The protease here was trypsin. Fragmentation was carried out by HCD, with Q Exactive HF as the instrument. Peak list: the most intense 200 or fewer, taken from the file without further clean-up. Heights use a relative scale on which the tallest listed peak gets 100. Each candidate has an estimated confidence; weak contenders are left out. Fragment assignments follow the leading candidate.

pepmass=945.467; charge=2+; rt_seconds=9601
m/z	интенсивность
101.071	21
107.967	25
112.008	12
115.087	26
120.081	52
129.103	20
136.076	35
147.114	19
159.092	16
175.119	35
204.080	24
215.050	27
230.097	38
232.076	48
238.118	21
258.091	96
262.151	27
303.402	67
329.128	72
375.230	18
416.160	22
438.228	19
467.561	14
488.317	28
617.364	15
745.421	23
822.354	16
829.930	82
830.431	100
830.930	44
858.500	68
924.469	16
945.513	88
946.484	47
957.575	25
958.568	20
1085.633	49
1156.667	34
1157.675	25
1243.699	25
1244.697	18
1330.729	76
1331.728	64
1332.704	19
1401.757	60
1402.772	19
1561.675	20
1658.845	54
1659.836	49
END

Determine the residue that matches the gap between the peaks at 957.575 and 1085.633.
A gap of 128.058 fits glutamine (Q), residue mass 128.059.

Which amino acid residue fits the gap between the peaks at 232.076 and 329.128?
A difference of 97.052 is observed; it matches proline (P), residue mass 97.053.

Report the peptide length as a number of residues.
17 residues.

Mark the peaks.
175.119  y1 +R
262.151  y2 +S
375.230  y3 +L
488.317  y4 +L
617.364  y5 +E
745.421  y6 +Q
858.500  y7 +L
957.575  y8 +V
1085.633  y9 +Q
1156.667  y10 +A
1243.699  y11 +S
1330.729  y12 +S
1401.757  y13 +A
1658.845  y15 +PC[Carbamidomethyl]
829.930  y15++
232.076  b2 +AC[Carbamidomethyl]
329.128  b3 +P
204.080  a2
230.097  int(C[Carbamidomethyl]P-CO)
258.091  int(C[Carbamidomethyl]P)
416.160  int(PC[Carbamidomethyl]AS)
101.071  imm Q
830.431  y15++ isotope
830.930  y15++ 2nd isotope
1157.675  y10 isotope
1244.697  y11 isotope
1331.728  y12 isotope
1402.772  y13 isotope
1659.836  y15 isotope

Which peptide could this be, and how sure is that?
AC[Carbamidomethyl]PC[Carbamidomethyl]ASSAQVLQELLSR [0.99]

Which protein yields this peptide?
Tenascin-R (TNR, Q92752), residues 124 to 140.

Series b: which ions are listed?
b2 and b3.